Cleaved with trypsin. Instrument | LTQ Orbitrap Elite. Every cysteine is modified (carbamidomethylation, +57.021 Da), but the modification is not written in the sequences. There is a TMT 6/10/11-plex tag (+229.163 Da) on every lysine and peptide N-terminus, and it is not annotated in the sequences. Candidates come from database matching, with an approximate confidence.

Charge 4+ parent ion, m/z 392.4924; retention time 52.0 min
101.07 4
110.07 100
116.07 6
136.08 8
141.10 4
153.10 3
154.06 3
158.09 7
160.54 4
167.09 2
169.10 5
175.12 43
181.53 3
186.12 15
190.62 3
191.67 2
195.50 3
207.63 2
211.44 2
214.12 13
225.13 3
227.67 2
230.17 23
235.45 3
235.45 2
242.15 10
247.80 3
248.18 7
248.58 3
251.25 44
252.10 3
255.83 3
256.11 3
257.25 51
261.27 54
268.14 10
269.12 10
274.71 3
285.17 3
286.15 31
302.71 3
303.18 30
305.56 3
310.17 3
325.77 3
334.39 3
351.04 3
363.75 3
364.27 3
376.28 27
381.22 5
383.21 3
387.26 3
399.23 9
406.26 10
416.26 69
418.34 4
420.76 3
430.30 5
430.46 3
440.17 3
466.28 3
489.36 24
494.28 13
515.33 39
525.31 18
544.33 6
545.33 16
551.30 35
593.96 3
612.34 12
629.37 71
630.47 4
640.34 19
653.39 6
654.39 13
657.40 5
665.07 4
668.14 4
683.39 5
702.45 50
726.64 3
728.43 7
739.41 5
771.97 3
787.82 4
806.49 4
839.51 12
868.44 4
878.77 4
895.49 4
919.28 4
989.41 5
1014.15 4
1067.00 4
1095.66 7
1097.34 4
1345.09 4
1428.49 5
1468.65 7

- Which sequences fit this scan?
  KDHVNVLQR, probability 0.99

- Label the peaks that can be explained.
  Imm-H 110.07, y5 629.37, y3 416.26, b2 702.45, y1 175.12, y4 515.33, y2-NH3 286.15, y2 303.18, cleaved tag 230.17, internal-VN-CO 186.12, internal-VN 214.12, b3 839.51, y5-NH3 612.34, internal-LQ 242.15, y3-NH3 399.23, y1-NH3 158.09, y6 728.43, Imm-Q 101.07, y2-H2O 285.17